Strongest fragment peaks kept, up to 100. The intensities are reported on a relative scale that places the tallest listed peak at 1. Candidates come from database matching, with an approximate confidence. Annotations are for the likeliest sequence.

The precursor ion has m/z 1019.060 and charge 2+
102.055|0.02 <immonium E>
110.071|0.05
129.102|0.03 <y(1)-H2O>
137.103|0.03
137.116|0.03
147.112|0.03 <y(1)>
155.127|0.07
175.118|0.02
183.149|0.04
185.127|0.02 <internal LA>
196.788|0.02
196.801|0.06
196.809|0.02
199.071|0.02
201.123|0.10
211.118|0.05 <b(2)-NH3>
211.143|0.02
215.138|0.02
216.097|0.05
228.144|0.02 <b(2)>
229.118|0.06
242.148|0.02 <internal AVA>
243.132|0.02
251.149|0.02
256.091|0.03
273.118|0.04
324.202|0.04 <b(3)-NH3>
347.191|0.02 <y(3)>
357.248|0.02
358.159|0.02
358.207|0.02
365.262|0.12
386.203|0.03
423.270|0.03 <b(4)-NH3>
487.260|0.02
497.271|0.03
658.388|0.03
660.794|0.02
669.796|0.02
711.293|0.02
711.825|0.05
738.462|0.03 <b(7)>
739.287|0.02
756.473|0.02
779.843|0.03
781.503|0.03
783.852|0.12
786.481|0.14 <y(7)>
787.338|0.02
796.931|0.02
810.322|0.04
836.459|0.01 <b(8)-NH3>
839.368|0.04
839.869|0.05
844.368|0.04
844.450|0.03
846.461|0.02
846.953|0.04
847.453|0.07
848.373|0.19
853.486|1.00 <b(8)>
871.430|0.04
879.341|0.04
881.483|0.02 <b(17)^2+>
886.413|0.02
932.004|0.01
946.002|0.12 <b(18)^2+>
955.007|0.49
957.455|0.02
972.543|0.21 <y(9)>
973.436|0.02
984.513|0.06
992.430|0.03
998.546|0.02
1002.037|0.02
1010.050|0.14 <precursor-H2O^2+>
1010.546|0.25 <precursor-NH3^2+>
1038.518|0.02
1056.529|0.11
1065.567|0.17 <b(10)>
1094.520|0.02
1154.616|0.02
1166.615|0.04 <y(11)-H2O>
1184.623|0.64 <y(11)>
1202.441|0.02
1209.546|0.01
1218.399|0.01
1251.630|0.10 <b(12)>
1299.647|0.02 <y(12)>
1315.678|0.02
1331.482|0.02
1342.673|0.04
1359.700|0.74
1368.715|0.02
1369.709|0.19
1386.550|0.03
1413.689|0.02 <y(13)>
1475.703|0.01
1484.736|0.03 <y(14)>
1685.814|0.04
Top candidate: ARIVLANDPDADRLAVAEK
P(correct): 99%
PTMs: none | Explained intensity: 45% | From protein: Phosphopentomutase (PGM2, Q96G03) | Protein positions: 315-333 | Protein's organism: Homo sapiens | Stretches of unproven order: A1-R2, I3-L5, P9-D10, A11-D12, R13-V16

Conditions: Sample origin: Homo sapiens. Recorded for this sample: strain: HEK293; material: cells; extract: total proteome; method: SILAC labelling; fraction: 06. Cleaved with trypsin. Fragmentation = HCD.